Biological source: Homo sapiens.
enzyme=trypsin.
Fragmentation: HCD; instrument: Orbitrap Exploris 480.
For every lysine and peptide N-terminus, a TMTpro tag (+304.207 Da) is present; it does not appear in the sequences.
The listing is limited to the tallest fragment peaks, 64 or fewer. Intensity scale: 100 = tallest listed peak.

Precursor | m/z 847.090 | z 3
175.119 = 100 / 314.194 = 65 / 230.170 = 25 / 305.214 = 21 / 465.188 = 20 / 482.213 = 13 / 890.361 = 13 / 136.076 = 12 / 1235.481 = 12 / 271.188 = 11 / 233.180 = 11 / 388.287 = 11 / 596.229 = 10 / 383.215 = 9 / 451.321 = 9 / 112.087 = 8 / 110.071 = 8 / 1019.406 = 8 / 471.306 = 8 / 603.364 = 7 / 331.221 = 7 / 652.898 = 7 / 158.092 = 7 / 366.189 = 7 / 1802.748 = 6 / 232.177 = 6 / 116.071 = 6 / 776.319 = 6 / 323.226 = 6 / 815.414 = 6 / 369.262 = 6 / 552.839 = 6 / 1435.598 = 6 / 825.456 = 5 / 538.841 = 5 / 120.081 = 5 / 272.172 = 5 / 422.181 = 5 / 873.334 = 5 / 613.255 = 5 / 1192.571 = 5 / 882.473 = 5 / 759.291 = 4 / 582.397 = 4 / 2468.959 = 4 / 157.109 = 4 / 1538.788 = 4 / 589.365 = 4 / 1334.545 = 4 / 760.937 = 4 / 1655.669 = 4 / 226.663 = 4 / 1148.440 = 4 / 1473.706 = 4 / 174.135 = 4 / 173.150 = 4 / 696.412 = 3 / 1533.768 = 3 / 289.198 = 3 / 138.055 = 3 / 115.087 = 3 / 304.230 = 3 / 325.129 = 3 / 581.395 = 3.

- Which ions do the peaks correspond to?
  y1 +R 175.119; y2 +R 331.221; y3 +C[Trioxidation] 482.213; y4 +M 613.255; y5 +Y 776.319; y6 +N 890.361; y7 +E 1019.406; y8 +E 1148.440; y9 +S 1235.481; y10 +V 1334.545; y11 +T 1435.598; y13 +GY 1655.669; y14 +F 1802.748; b1^2+ +K 369.262; b3^2+ +FG 471.306; b4^2+ +Y 552.839; b5^2+ +T 603.364; b6^2+ +V 652.898; b7^2+ +S 696.412; b8^2+ +E 760.937; b9^2+ +E 825.456; b10^2+ +N 882.473; y1-18 157.109; y1-17 158.092; y2-17 314.194; y3-17 465.188; y4-17 596.229; y5-17 759.291; y6-17 873.334; imm. R-17 112.087; imm. F 120.081; imm. Y 136.076; whole tag 305.214

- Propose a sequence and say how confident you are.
  KFGYTVSEENYMC[Trioxidation]RR - high

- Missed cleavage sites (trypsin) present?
  n = 2; after K1 and R14.

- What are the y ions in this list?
  y1, y2, y3, y4, y5, y6, y7, y8, y9, y10, y11, y13 and y14.